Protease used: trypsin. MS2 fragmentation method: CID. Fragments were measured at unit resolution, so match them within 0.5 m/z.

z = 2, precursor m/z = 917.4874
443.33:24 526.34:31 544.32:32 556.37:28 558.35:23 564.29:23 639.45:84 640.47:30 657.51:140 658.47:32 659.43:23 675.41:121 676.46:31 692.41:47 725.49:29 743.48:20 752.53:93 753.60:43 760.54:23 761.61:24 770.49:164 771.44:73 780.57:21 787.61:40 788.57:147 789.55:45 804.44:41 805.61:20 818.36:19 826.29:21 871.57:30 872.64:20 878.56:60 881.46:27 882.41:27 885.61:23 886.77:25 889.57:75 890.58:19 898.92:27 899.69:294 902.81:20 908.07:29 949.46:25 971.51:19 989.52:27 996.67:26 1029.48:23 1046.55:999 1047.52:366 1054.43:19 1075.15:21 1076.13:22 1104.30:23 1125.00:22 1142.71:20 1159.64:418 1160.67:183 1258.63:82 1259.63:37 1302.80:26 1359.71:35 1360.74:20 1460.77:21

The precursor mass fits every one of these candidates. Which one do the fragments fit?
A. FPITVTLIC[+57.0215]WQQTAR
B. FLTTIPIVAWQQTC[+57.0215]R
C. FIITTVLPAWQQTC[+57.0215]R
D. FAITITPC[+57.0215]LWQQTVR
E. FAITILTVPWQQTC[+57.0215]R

C
Count of matched b and y ions: 6 for A, 8 for B, 14 for C, 0 for D and 6 for E.

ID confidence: very strong
Interpreted peaks: b5-H2O 558.35 | y4 564.29 | b6-H2O 657.51 | b6 675.41 | b6 13C 676.46 | y5 692.41 | a7 760.54 | b7-H2O 770.49 | b7-H2O 13C 771.44 | y13 2+ 787.61 | b7 788.57 | b7 13C 789.55 | y6 878.56 | b8 885.61 | y7 949.46 | y8-NH3 1029.48 | y8 1046.55 | y8 13C 1047.52 | b10 1142.71 | y9 1159.64 | y9 13C 1160.67 | y10 1258.63 | y10 13C 1259.63 | y11 1359.71 | y11 13C 1360.74 | y12 1460.77